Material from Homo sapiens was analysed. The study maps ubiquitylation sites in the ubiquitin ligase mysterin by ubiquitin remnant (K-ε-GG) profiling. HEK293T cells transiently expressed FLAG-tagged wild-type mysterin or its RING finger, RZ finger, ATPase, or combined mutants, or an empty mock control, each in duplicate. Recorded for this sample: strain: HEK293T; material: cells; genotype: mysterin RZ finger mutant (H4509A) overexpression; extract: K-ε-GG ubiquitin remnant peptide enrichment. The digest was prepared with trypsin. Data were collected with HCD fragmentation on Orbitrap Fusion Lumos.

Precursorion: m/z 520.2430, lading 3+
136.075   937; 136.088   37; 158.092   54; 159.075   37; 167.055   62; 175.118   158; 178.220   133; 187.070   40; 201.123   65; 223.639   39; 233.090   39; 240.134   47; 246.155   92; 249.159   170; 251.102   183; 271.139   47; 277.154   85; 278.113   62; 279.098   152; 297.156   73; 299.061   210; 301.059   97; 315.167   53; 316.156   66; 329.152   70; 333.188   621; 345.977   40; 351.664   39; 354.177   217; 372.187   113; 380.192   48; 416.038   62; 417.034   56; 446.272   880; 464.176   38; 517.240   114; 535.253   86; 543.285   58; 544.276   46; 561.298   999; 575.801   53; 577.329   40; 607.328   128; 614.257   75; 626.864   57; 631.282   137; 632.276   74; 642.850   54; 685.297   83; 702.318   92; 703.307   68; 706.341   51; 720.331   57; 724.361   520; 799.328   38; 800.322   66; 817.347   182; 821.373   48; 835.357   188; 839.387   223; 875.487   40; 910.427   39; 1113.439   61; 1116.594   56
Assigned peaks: y1 +R at 175.118, y2 +A at 246.155, y3 +S at 333.188, y4 +L at 446.272, y4²⁺ at 223.639, y5 +D at 561.298, y6 +Y at 724.361, y7 +D at 839.387, y8 +A at 910.427, b2 +EK[GG] at 372.187, b3 +Y at 535.253, b5 +NA at 720.331, b6 +D at 835.357, b8 +YD at 1113.439, y1-NH3 at 158.092, y5-H2O at 543.285, y5-NH3 at 544.276, y7-H2O at 821.373, b2-H2O at 354.177, b3-H2O at 517.240, b4-H2O at 631.282, b5-H2O at 702.318, b5-NH3 at 703.307, b5-H2O²⁺ at 351.664, b6-H2O at 817.347, internal SA at 159.075, internal AD at 187.070, internal LS at 201.123, internal DY-CO at 251.102, internal YN at 278.113, internal DY at 279.098, internal YNAD at 464.176, immonium Y at 136.075
Suggested sequence: EK[GG]YNADYDLSAR - 99%
Mass error: +0.8 ppm | Matched intensity: 75% | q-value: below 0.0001